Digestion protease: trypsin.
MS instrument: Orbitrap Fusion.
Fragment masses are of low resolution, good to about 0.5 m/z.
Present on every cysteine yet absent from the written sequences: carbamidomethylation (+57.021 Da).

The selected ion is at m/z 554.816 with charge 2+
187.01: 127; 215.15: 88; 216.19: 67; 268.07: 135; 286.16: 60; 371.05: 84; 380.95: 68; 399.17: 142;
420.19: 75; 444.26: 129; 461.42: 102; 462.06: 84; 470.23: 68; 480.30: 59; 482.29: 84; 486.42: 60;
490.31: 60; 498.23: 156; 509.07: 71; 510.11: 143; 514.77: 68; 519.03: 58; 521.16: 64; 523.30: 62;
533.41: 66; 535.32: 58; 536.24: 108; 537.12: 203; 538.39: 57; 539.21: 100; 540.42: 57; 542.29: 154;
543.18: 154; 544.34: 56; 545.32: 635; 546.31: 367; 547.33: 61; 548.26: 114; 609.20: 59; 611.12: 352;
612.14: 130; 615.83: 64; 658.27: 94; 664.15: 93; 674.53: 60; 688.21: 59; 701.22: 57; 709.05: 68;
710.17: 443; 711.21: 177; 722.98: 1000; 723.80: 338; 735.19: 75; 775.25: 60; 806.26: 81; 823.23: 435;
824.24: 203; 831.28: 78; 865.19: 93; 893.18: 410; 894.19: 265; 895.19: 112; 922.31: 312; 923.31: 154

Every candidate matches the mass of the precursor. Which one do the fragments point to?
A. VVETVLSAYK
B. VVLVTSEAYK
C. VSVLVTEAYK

The peptide is VSVLVTEAYK (C). Per candidate, the matched b and y ions number 1 for A, 3 for B and 11 for C.

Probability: 99%
Annotation:
- 510.11: y4
- 611.12: y5 +T
- 710.17: y6 +V
- 823.23: y7 +L
- 922.31: y8 +V
- 187.01: b2 +VS
- 286.16: b3 +V
- 399.17: b4 +L
- 498.23: b5 +V
- 806.26: y7-17
- 268.07: b3-18
- 480.30: b5-18
- 371.05: a4
- 470.23: a5
- 545.32: parent-18^2+
- 612.14: y5 13C
- 711.21: y6 13C
- 824.24: y7 13C
- 923.31: y8 13C